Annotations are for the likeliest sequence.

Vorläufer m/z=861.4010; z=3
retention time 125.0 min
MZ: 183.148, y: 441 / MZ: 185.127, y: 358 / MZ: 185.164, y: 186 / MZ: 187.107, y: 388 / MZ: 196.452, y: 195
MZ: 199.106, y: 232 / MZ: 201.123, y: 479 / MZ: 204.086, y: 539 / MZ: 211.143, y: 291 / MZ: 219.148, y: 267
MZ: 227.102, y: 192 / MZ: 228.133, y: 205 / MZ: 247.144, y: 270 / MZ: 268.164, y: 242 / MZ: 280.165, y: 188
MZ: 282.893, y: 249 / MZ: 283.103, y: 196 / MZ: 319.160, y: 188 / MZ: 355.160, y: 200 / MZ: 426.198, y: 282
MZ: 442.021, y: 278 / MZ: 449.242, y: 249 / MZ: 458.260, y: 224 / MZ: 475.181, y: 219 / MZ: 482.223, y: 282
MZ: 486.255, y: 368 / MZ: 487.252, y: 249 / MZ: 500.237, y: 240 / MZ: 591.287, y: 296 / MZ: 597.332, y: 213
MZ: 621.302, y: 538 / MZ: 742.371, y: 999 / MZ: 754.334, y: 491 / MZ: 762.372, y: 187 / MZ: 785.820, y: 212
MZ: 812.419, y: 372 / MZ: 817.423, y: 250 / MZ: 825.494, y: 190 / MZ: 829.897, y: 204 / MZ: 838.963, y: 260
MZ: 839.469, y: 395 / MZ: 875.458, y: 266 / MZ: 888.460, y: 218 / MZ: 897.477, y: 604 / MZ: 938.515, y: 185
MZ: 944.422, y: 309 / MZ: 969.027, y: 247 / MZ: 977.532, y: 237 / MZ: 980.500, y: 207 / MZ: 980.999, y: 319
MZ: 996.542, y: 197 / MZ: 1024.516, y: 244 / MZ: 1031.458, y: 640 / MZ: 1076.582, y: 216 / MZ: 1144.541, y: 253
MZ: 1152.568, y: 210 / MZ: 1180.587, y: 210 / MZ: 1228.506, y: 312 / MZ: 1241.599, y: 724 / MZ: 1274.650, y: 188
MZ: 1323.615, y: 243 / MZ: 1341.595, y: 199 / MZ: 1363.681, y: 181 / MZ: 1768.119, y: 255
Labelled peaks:
- y4, 487.252
- y7, 742.371
- y9, 944.422
- y10, 1031.458
- y11, 1144.541
- y12, 1241.599
- y12^2+, 621.302
- b7, 754.334
- b11, 1228.506
- b12, 1341.595
- int. PFDD, 475.181
- int. PLSSD, 500.237
Suggested sequence: DPQPTTNPFDDIPLSSDPSADQPK (highly likely)
PTMs: none
Formula: C111H168N28O43
Precursor mass error: -0.3 ppm
Explained intensity: 27%
Bonds covered: 8 of 23
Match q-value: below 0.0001
Taxon: Sparus aurata
Precursor neutral mass: 2581.181 Da
Residues the ladder does not order: D1-N7, P8-D11, S16-D17, P18-A20, D21-K24

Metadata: The biological source of the sample is Sparus aurata. Conditions of this sample: material: skin mucus; treatment: repeated net-handling. Digestion was done with trypsin. Which instrument? Q Exactive.